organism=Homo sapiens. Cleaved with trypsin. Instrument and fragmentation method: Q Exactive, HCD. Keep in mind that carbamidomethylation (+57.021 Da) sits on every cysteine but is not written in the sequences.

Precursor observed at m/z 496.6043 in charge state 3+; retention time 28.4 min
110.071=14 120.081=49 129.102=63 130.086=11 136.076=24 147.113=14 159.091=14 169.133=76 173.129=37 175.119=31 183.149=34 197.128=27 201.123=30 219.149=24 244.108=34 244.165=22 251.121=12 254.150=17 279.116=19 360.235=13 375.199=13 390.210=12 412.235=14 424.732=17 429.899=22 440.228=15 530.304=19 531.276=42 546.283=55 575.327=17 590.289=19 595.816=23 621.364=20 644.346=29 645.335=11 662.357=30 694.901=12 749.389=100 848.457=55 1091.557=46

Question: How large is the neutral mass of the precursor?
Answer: Applying (m/z − 1.00728) × 3 yields 1486.791 Da.

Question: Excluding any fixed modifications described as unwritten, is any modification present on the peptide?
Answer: Modifications to report: none.

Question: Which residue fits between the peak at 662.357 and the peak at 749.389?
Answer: gap=87.032; residue=serine (S); residue mass=87.032

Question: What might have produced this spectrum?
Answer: LSPVGWVSSSQGKR (confidence 99%)

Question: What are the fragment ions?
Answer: 175.119 y1, 360.235 y3, 575.327 y5, 662.357 y6, 749.389 y7, 375.199 y7 2+, 848.457 y8, 424.732 y8 2+, 1091.557 y10, 546.283 y10 2+, 595.816 y11 2+, 644.346 y12 2+, 429.899 y12 3+, 201.123 b2, 645.335 y6-NH3, 173.129 a2, 169.133 int(PV-CO), 197.128 int(PV), 244.108 int(GW), 254.150 int(PVG), 440.228 int(PVGW), 159.091 W immonium